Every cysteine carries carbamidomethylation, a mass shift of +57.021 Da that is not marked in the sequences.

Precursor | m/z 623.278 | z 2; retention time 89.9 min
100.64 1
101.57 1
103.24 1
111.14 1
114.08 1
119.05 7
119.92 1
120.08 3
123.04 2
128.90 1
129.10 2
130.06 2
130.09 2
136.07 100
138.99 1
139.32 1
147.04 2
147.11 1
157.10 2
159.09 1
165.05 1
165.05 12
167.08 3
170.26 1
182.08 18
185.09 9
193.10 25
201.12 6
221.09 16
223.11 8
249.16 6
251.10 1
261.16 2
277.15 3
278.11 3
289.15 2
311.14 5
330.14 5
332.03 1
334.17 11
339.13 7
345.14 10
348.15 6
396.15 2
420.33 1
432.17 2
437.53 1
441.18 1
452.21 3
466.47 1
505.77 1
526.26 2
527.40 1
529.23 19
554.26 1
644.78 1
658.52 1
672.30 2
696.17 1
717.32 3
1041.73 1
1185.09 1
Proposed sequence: GYLYGYPSYY
Assignment confidence: 99%
Modifications: none; Calculated mass: 1244.5390 Da; Matched intensity: 73%; Backbone bonds with an ion: 7 of 9; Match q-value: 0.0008; Source protein: Bm9618 (Bm9618, A0A0H5S5G3); Observed mass: 1244.541 Da; Termini: one end was not made by the enzyme; Residues the ladder does not order: G1-Y2, Y4-G5
Ion assignments: y1+ = 182.08 | y2+ = 345.14 | y3+ = 432.17 | y4+ = 529.23 | b2+ = 221.09 | b3+ = 334.17 | b5+ = 554.26 | b6+ = 717.32 | a2+ = 193.10 | a5+ = 526.26 | int PS-CO = 157.10 | int PS-H2O = 167.08 | int PS = 185.09 | int SY-CO = 223.11 | int YL-CO = 249.16 | int SY = 251.10 | int YL = 277.15 | int YPS-H2O = 330.14 | int YPS = 348.15 | imm(Y) = 136.07

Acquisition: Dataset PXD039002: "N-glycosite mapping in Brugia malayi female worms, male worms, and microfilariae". The specimen is from Brugia malayi. Sample details: material: whole worms; time: adult female; treatment: PNGase F deglycosylation in 18O water; extract: total tryptic peptides (no enrichment). Digestion enzyme: trypsin. Instrument = Q Exactive; fragmentation = HCD.